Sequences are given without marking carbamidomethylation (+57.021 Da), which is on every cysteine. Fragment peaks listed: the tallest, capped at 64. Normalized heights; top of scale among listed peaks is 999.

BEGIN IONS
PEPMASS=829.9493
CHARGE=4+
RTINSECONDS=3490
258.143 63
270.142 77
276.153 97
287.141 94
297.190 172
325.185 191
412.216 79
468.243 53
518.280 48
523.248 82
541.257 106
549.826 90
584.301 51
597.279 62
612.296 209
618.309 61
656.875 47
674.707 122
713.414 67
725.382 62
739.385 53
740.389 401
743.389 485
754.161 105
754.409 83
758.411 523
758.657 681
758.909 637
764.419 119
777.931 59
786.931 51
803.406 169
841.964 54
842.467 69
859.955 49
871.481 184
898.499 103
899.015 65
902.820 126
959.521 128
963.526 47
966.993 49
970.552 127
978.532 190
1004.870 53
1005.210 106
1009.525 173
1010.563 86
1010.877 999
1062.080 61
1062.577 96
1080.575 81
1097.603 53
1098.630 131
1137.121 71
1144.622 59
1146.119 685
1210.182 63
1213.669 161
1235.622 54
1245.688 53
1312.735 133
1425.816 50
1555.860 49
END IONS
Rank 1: [Acetyl]-MIPGGLSEAKPATPEIQEIVDKVKPQLEEK
Estimated confidence: very strong, 99%
Mods: acetylation on the N-terminus
Formula: C147H246N36O48S
Calculated monoisotopic mass: 3315.7636 Da
Mass error: +1.4 ppm
Intensity explained: 77%
Backbone bonds with an ion: 22 of 29
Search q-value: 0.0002
Taxon: Homo sapiens
Precursor neutral mass: 3315.768 Da
Order not shown by the fragments: M1-I2, G5-L6, S7-E8, P14-E15, P25-Q26, L27-E28, E29-K30
Marked peaks: 258.143 is y2-H2O | 270.142 is int. PAT | 276.153 is y2 | 287.141 is b2 | 297.190 is int. AKP | 325.185 is int. IPGG | 412.216 is int. PGGLS | 468.243 is int. PEIQ | 518.280 is y4 | 541.257 is int. PGGLSE | 549.826 is y9++ | 656.875 is y11++ | 674.707 is y17+++ | 713.414 is y12++ | 725.382 is y6-H2O | 743.389 is y6 | 758.411 is y28++++ | 758.657 is y28++++ 13C | 758.909 is y28++++ 13C2 | 764.419 is y20+++ | 777.931 is y13++ | 841.964 is y14++ | 842.467 is y14++ 13C | 871.481 is y7 | 898.499 is y15++ | 902.820 is y24+++ | 959.521 is y26+++ | 970.552 is y8 | 978.532 is y27+++ | 1010.877 is y28+++ | 1062.080 is y18++ | 1062.577 is y18++ 13C | 1097.603 is y19++ | 1098.630 is y9 | 1137.121 is y20-H2O++ | 1146.119 is y20++ | 1210.182 is y21++ | 1213.669 is y10 | 1245.688 is y22++ | 1312.735 is y11 | 1425.816 is y12

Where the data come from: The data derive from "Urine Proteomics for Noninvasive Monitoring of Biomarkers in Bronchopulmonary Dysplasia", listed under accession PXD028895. This sample is of Homo sapiens origin. Recorded for this sample: material: urine; time: within 72 hours of birth; extract: MStern Blotting tryptic digest. Proteolytic enzyme: trypsin. The measurements used Q Exactive as the mass spectrometer and HCD for fragmentation.